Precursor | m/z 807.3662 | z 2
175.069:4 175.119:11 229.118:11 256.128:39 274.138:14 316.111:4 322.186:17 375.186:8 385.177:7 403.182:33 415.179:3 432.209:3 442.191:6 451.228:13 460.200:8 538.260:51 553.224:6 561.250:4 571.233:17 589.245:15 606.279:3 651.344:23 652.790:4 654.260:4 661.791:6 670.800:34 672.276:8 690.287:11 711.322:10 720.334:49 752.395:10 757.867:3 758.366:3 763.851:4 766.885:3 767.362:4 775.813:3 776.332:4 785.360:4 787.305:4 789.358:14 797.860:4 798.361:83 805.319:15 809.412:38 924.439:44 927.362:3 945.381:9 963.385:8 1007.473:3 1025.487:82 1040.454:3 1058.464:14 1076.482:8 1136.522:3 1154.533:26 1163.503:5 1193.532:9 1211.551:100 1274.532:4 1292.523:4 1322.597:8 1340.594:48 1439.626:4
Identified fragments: b2 175.069; y1 175.119; int VE 229.118; b3-H2O 256.128; b3 274.138; int EGE 316.111; y2 322.186; a4 375.186; b4 403.182; int VEGE 415.179; a5 432.209; b5-H2O 442.191; y3 451.228; b5 460.200; y4 538.260; a6 561.250; b6-H2O 571.233; b6 589.245; y11²⁺ 606.279; y5 651.344; y12-H2O²⁺ 661.791; y12²⁺ 670.800; b7-H2O 672.276; b7 690.287; y13-H2O²⁺ 711.322; y13²⁺ 720.334; y6 752.395; y14²⁺ 763.851; b8-H2O 787.305; prec-H2O²⁺ 798.361; b8 805.319; y7 809.412; y8 924.439; b10-H2O 945.381; b10 963.385; y9-H2O 1007.473; y9 1025.487; b11-H2O 1058.464; y10-H2O 1136.522; y10 1154.533; b12 1163.503; y11-H2O 1193.532; y11 1211.551; b13-H2O 1274.532; y12 1340.594; b14 1439.626
Best hit: SSVEGETDGTISEFR (99%)
Modifications: none | Formula: C66H104N18O29 | Calculated monoisotopic mass: 1612.7217 Da | Intensity explained: 91% | Measured neutral mass: 1612.718 Da

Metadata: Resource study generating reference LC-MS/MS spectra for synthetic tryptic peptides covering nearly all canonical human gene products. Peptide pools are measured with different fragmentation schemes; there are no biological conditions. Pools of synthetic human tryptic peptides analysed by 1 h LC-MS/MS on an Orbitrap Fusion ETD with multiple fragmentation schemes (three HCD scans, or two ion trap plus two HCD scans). Conditions of this sample: run type: standard. Dissociation method: HCD. The sample consists of synthetic peptides.